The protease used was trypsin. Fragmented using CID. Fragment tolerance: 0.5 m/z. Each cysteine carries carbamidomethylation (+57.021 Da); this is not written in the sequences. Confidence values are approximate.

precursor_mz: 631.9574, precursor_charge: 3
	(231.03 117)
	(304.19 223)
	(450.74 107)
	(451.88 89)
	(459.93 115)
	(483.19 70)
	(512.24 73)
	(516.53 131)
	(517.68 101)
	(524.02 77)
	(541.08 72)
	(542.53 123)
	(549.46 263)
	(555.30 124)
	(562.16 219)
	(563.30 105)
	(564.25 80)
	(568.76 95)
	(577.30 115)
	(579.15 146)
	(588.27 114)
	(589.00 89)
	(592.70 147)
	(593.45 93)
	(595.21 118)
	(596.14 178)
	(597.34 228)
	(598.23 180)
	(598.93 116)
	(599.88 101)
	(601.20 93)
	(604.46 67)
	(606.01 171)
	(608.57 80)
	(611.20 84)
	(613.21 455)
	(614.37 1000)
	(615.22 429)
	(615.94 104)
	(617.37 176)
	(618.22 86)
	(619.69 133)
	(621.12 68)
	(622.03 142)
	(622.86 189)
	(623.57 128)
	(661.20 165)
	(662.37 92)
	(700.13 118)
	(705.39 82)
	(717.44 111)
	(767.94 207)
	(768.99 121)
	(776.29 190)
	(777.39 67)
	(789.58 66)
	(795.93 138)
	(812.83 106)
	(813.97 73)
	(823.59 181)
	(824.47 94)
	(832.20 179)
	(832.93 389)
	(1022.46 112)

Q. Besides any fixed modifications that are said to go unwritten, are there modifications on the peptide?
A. The answer is no.

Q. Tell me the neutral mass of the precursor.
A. 1892.850 Da, where the mass equals 3 times (m/z − 1.00728).

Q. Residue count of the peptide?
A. The peptide has 15 residues.

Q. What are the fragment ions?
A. 304.19 y2 +ER; 562.16 y4 +EE; 661.20 y5 +V; 789.58 y6 +K; 459.93 y7^2 +E; 524.02 y8^2 +E; 717.44 y11^2 +KEE; 767.94 y12^2 +T; 512.24 y12^3; 832.20 y13^2 +E; 231.03 b2 +TE; 617.37 b10^2; 795.93 b13^2 +VEE; 589.00 y9^2 or b5; 563.30 y4 13C; 662.37 y5 13C

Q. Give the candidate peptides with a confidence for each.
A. TEETKEEEEKVEEER
Assignment confidence: high

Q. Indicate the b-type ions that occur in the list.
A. b2, b10 and b13.

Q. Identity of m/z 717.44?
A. Ion y11^2 is the peak at m/z 717.44: the last 11 residues (KEEEEKVEEER), charge 2+.